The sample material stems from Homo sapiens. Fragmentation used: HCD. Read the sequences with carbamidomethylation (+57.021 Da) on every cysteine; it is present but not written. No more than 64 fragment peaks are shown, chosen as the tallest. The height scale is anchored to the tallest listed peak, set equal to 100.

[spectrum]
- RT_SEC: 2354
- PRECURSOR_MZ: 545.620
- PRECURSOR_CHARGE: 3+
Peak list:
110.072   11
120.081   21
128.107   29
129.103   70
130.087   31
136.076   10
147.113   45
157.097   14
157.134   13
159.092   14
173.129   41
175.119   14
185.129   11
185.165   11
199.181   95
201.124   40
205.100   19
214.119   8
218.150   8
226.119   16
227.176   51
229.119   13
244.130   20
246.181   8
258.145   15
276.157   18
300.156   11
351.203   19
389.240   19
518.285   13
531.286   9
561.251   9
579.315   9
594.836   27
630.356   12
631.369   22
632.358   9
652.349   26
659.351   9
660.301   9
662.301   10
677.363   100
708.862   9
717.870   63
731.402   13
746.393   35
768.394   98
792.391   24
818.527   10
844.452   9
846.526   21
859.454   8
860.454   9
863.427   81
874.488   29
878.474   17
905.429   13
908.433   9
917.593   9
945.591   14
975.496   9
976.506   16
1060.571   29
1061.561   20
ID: VTMDKWKDIELEK
Confidence: 99%
Chemical formula: C73H119N17O23S
Cleavages seen: 12 of 12
Protein's organism: Homo sapiens
Matched peaks:
m/z 129.103: y1-H2O
m/z 130.087: y1-NH3
m/z 147.113: y1
m/z 159.092: immonium W
m/z 173.129: a2
m/z 201.124: b2
m/z 258.145: y2-H2O
m/z 276.157: y2
m/z 389.240: y3
m/z 518.285: y4
m/z 561.251: internal MDKW
m/z 594.836: y9++
m/z 631.369: y5
m/z 652.349: y10++
m/z 708.862: y11-H2O++
m/z 717.870: y11++
m/z 746.393: y6
m/z 768.394: y12++
m/z 874.488: y7
m/z 1060.571: y8